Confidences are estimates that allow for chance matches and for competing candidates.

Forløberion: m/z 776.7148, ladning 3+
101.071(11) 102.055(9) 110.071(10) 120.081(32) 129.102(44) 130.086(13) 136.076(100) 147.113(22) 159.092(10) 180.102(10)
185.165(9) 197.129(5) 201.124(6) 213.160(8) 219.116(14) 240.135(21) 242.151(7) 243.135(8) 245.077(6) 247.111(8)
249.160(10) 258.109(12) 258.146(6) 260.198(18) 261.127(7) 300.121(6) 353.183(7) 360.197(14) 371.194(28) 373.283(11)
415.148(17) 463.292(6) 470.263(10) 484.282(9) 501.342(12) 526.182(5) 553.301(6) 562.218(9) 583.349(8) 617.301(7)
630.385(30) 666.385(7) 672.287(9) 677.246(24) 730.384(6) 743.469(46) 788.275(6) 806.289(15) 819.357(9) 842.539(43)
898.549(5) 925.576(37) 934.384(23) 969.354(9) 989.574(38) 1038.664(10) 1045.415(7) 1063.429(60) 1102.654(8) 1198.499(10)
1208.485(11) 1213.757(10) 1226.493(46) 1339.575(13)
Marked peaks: y1 +K = 147.11; y2 +I = 260.20; y3 +I = 373.28; y4 +Q = 501.34; y5 +E = 630.39; y6 +I = 743.47; y7 +V = 842.54; y8 +M[Oxidation] = 989.57; y9 +I = 1102.65; b2 +KE = 258.15; b6 = 672.29; b7 +F = 819.36; b8 +D = 934.38; b9 +E = 1063.43; b10 +Y = 1226.49; b11 +I = 1339.58; y1-18 = 129.10; y1-17 = 130.09; y8-64 = 925.58; y9-64 = 1038.66; b2-18 = 240.14; b9-18 = 1045.42; b10-18 = 1208.49; a10 = 1198.50; int(VI-28) = 185.17; int(VI) = 213.16; int(M[Oxidation]V-28) = 219.12; int(QI) = 242.15; int(IE) = 243.14; int(DE) = 245.08; int(M[Oxidation]V) = 247.11; int(EQ) = 258.11; int(IM[Oxidation]) = 261.13; int(PSD) = 300.12; int(IEQ-18) = 353.18; int(IM[Oxidation]V) = 360.20; int(IEQ) = 371.19; int(PSDD) = 415.15; int(VIEQ) = 470.26; int(IEQI) = 484.28; int(PSDDF) = 562.22; int(PSDDFD) = 677.25; immonium Q = 101.07; immonium E = 102.06; immonium F = 120.08; immonium Y = 136.08
Candidates, best first:
1) KEPSDDFDEYIM[Oxidation]VIEQIIK: 0.99
PTMs: oxidation on M12; Elemental formula: C104H162N22O36S; Precursor error: -0.7 ppm; Explained intensity: 86%; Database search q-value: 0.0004; Protein: Complement C3 (C3, A0A6J2C6Z1); Residues: 1550-1568; Taxon: Zalophus californianus; Residues the ladder does not order: K1-E2, P3-D6

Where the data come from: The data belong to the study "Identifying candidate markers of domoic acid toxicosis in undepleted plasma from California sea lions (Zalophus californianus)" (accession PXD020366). Species: Zalophus californianus. The sample: material: plasma, undepleted. The peptides come from proteins digested with trypsin. The peptides were measured on Orbitrap Fusion Lumos.